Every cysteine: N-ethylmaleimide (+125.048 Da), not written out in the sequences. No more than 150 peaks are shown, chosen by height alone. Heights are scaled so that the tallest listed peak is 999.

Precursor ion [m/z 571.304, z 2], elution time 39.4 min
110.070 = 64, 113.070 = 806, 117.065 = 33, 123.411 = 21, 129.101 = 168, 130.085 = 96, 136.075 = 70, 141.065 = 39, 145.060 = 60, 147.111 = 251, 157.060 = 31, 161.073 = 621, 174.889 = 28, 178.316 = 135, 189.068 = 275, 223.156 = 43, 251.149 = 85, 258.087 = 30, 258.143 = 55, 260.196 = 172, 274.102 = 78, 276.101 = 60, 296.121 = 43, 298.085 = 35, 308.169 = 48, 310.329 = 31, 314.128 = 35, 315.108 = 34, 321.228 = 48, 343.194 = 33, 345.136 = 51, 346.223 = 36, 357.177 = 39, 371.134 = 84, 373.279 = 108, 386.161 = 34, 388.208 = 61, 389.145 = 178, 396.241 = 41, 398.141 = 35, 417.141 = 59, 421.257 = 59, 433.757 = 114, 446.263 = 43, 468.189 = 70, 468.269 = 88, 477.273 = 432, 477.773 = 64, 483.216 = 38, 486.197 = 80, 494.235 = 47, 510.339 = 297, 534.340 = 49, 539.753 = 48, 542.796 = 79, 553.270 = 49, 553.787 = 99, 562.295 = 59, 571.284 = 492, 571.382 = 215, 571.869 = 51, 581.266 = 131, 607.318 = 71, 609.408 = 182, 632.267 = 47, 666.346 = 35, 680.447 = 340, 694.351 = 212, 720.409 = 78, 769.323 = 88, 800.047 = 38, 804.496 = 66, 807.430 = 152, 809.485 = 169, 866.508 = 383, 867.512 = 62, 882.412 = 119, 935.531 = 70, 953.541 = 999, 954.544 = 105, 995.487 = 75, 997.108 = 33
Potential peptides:
- GMSGEAVHILK (near certain)
Bonds covered: 10 of 10
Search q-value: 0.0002
Measured neutral mass: 1140.593 Da
Annotated peaks: immonium H (110.070); internal-SG-CO (117.065); y1-H2O (129.101); y1-NH3 (130.085); internal-SG (145.060); y1 (147.111); a2 (161.073); b2 (189.068); internal-HI-CO (223.156); internal-HI (251.149); b3-H2O (258.087); y2 (260.196); internal-SGE (274.102); b3 (276.101); internal-AVH (308.169); b4-H2O (315.108); internal-GEAV (357.177); y3 (373.279); y7-H2O²⁺ (396.241); internal-AVHI (421.257); y8²⁺ (433.757); y9-H2O²⁺ (468.269); y9²⁺ (477.273); y9²⁺ 13C (477.773); y4 (510.339); y10²⁺ (542.796); precursor-H2O²⁺ (562.295); y5 (609.408); b7 (632.267); y6 (680.447); b8 (769.323); y7 (809.485); y8 (866.508); y8 13C (867.512); b9 (882.412); y9-H2O (935.531); y9 (953.541); y9 13C (954.544); b10 (995.487)

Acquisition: Species in the dataset: Yarrowia lipolytica and Rhodotorula toruloides. The sample: strain: IFO0880; material: cells; method: label-free data-dependent acquisition, Orbitrap Fusion Lumos. Protease: trypsin. Method used for fragmentation: HCD.